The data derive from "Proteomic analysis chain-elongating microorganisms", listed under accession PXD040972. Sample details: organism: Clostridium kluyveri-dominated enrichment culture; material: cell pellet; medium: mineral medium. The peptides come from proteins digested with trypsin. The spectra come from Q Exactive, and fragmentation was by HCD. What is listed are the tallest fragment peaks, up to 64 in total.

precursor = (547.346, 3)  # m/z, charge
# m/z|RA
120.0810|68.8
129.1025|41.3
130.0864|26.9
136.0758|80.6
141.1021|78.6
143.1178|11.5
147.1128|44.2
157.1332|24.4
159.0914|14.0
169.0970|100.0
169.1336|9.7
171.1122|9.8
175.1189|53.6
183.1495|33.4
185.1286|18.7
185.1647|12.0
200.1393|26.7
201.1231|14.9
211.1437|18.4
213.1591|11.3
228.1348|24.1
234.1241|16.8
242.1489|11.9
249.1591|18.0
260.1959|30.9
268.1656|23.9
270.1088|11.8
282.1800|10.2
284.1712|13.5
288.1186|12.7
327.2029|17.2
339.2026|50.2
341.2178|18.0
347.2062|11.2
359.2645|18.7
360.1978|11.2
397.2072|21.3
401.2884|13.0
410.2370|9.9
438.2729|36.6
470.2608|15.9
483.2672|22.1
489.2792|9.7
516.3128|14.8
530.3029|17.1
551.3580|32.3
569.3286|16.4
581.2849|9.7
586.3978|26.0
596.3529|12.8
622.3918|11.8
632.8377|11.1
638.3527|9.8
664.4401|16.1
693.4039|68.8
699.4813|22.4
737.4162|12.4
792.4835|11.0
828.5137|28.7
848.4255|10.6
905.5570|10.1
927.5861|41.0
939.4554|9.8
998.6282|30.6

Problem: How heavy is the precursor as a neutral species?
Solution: 1639.016 Da, calculated as (m/z − 1.00728) × 3.

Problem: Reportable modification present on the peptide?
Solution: Nope.

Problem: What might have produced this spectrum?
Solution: IAPLQVIIVPIAQHK 99%

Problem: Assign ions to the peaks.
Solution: y1-H2O (129.10) | y1-NH3 (130.09) | y1 (147.11) | a2 (157.13) | b2 (185.13) | b3 (282.18) | y2 (284.17) | y6++ (347.21) | y4 (483.27) | y5 (596.35) | b6 (622.39) | y6 (693.40) | y8 (905.56)